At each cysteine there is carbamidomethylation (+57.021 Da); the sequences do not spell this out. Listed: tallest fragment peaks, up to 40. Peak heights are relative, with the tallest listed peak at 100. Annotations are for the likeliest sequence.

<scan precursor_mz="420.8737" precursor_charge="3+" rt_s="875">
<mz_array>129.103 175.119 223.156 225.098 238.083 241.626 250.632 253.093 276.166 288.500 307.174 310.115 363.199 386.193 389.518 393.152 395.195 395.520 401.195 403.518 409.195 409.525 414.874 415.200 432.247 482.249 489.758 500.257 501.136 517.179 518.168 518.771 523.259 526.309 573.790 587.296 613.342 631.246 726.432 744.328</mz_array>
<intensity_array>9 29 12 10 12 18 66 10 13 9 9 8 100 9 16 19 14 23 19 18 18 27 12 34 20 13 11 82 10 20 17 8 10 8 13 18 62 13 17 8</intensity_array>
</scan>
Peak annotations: y1+ +R 175.12 | y2+ +T 276.17 | y3+ +S 363.20 | y4+ +H 500.26 | y4++ 250.63 | y5+ +L 613.34 | y5++ 307.17 | y6+ +L 726.43 | y7++ +H 432.25 | y8++ +D 489.76 | y10++ +Q(-17.03)G 573.79 | y4-H2O+ 482.25 | y4-H2O++ 241.63 | b5-H2O+ 517.18 | b5-NH3+ 518.17 | b6-NH3+ 631.25 | b7-NH3+ 744.33 | parent-H2O+++ 414.87 | parent-NH3+++ 415.20 | int HS 225.10 | int DH 253.09 | int GDH 310.12
Top hit: NQ(-17.03)GDHLLHSTR (55%) or N(-17.03)QGDHLLHSTR (15%)

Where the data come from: The study covers Escherichia coli and Saccharomyces cerevisiae. The protein sample was treated with trypsin for digestion. The mass spectrometer used was Orbitrap Exploris 480, with HCD as the fragmentation method.